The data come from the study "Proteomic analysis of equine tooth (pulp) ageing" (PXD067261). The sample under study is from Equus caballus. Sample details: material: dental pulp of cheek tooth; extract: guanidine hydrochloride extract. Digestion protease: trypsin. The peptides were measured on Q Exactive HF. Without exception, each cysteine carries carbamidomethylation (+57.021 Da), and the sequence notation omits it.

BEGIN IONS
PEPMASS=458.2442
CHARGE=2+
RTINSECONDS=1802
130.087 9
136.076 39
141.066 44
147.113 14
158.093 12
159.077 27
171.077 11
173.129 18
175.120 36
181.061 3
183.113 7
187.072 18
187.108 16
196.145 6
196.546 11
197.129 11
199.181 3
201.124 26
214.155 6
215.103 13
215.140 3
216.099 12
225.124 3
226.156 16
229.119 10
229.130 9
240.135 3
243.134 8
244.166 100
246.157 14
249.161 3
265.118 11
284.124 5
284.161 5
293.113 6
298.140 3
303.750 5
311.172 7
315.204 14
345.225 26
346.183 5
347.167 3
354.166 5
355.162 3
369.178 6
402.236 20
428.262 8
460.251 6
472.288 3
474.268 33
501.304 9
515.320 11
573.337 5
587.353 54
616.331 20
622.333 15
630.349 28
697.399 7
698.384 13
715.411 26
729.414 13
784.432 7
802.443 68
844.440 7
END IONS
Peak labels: y2 at 244.17 | a2 at 159.08 | y6 at 616.33 | y4 at 402.24 | b2 at 187.07 | y2-18 at 226.16 | y1 at 147.11 | y3 at 315.20 | y7 at 729.41 | y5 at 501.30 | y1-17 at 130.09 | y8 at 844.44
Best candidate: ADIDVSAPK, probability 0.50; or ADVDISAPK, probability 0.35
Another sequence also explains some of the peaks.
Measured neutral mass: 914.474 Da
Another precursor seems to contribute: ISQLEVAR/2 at m/z 458.27, with y1 at 175.12 | b2 at 201.12 | y2 at 246.16 | y3 at 345.23 | y4 at 474.27 | y5 at 587.35 | y6 at 715.41 | y7 at 802.44